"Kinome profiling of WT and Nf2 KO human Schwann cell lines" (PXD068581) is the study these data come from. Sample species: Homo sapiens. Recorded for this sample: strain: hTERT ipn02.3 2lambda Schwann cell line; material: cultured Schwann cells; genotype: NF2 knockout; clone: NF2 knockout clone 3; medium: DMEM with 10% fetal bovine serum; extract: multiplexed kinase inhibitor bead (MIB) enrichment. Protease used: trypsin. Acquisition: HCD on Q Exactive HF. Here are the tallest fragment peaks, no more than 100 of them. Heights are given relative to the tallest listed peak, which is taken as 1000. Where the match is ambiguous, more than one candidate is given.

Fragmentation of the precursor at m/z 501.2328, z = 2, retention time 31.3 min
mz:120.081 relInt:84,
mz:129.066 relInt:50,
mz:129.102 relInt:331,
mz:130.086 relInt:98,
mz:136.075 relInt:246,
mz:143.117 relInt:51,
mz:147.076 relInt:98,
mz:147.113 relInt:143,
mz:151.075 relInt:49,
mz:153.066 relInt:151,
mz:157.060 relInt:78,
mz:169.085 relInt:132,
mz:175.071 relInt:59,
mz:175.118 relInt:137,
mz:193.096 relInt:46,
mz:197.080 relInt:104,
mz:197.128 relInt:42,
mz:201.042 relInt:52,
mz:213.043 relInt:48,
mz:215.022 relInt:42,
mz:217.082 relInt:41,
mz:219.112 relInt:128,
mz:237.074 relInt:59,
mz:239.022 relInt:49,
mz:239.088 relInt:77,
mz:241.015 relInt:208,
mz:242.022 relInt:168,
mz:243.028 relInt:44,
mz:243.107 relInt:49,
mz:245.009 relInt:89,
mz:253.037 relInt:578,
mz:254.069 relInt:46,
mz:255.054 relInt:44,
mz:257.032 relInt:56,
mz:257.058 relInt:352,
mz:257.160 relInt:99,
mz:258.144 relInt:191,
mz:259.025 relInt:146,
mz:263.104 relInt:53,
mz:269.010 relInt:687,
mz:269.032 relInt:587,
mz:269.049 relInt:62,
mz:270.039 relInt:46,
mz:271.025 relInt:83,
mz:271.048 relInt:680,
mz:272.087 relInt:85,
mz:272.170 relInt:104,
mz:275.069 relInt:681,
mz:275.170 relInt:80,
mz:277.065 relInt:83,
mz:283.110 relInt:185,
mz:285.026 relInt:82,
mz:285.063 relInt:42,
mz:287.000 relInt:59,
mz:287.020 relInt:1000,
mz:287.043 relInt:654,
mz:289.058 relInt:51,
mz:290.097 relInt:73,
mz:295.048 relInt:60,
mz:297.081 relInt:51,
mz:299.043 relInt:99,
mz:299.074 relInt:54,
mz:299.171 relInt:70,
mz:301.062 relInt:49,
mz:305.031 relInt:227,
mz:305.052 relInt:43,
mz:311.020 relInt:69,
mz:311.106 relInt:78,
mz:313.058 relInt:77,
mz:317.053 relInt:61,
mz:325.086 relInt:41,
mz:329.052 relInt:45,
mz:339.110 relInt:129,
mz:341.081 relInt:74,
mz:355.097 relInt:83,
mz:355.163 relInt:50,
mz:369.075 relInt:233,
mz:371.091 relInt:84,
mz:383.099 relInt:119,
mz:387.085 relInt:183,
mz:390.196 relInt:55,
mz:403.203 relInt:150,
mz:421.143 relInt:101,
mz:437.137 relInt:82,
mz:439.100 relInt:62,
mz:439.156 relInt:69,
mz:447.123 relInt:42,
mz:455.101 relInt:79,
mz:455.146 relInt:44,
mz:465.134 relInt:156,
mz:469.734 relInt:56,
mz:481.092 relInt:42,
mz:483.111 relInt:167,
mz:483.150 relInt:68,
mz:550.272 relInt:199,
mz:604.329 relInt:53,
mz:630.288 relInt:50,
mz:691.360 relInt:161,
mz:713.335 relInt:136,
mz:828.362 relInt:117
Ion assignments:
ion	m/z
y1-H2O	129.10
y1-NH3	130.09
imm(Y)	136.08
y1	147.11
y2-H2O	257.16
y2-NH3	258.14
y2	275.17
a2	283.11
b2	311.11
y3	390.20
y5	604.33
y6	691.36
Ranked matches:
#1 M(+15.99)YSLTDQK: 75%